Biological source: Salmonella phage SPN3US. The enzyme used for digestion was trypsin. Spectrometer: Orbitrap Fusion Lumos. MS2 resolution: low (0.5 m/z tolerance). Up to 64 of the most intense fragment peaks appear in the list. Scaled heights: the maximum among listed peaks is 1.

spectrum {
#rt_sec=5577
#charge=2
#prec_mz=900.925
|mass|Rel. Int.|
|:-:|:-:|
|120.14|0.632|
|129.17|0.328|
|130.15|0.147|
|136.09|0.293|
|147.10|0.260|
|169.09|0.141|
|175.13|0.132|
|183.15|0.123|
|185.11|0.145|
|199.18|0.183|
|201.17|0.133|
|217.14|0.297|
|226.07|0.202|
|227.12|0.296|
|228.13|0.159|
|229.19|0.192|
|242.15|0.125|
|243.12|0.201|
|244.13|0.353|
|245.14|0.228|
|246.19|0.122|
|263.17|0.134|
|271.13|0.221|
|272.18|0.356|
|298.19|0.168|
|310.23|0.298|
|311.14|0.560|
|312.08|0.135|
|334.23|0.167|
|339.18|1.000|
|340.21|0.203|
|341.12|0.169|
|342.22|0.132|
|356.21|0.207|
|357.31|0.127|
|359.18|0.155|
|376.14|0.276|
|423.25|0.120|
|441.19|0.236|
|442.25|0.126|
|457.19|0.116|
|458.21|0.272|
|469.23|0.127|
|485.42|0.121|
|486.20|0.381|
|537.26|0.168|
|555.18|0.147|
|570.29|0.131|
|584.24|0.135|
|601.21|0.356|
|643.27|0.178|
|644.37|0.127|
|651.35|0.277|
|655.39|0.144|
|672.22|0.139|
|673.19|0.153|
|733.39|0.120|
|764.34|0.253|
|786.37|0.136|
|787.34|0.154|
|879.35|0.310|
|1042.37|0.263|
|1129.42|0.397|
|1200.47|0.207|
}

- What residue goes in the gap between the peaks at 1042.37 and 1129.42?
  Peak-to-peak difference 87.05; matches serine (S), residue mass 87.03.

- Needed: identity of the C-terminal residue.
  Lysine (K)

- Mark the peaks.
  y1 +K: 147.10
y2 +Y: 310.23
y3 +L: 423.25
y4 +N: 537.26
y5 +N: 651.35
y6 +I: 764.34
y7 +D: 879.35
y8 +Y: 1042.37
y9 +S: 1129.42
y10 +A: 1200.47
b2 +[Gln->pyro-Glu]-QN: 226.07
b3 +L: 339.18
b4 +F: 486.20
b5 +D: 601.21
b6 +A: 672.22
y1-H2O: 129.17
b4-NH3: 469.23
b5-NH3: 584.24
a3: 311.14
a4: 458.21
imm. F: 120.14
imm. Y: 136.09

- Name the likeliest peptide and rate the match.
  [Gln->pyro-Glu]-QNLFDASYDINNLYK
Confidence: secure

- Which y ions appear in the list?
  y1, y2, y3, y4, y5, y6, y7, y8, y9 and y10.

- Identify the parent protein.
  Uncharacterized protein (SPN3US_0262, G5DF05), residues 319 to 333.